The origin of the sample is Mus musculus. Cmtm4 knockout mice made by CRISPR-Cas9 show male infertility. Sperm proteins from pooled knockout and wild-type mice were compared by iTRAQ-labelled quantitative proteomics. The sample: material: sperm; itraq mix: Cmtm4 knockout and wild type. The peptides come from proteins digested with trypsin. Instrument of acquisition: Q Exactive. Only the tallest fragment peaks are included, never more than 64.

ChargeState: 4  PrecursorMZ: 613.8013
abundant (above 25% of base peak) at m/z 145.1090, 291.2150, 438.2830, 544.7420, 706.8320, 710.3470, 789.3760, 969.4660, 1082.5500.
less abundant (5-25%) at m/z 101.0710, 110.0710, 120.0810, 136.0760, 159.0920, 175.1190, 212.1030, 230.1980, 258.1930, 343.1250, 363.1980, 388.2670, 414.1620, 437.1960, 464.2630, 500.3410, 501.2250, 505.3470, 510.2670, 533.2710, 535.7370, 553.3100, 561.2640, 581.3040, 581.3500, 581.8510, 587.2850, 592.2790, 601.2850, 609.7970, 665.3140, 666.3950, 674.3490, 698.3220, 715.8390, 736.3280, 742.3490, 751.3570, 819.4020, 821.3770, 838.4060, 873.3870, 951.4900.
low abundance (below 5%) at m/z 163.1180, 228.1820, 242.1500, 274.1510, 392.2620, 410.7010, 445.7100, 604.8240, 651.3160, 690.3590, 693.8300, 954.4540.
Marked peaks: 175.1190 [y1], 363.1980 [y3], 510.2670 [y4], 581.3040 [y5], 710.3470 [y6], 838.4060 [y7], 951.4900 [y8], 274.1510 [b1], 736.3280 [b5], 873.3870 [b6], 437.1960 [b6++], 501.2250 [b7++], 544.7420 [b8++], 601.2850 [b9++], 665.3140 [b10++], 715.8390 [b11++], 751.3570 [b12++], 821.3770 [y7-NH3], 410.7010 [y7-H2O++], 674.3490 [y12-NH3++], 535.7370 [b8-H2O++], 592.2790 [b9-H2O++], 706.8320 [b11-H2O++], 742.3490 [b12-H2O++], 242.1500 [internal LQ], 101.0710 [Q immonium], 110.0710 [H immonium], 120.0810 [F immonium], 136.0760 [Y immonium], 145.1090 [intact tag]
Peptide matches:
1. [iTRAQ4plex]-ESPYDHQSLQTALQEAFTSR: 0.99
Molecular formula: C103[13C]3H162N29[15N]O37; Theoretical neutral mass: 2451.1788 Da; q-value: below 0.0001; Protein: Epithelial cell adhesion molecule (Epcam, Q99JW5); Residues: 154-173; Order taken from the database: S2-D5, T18-S19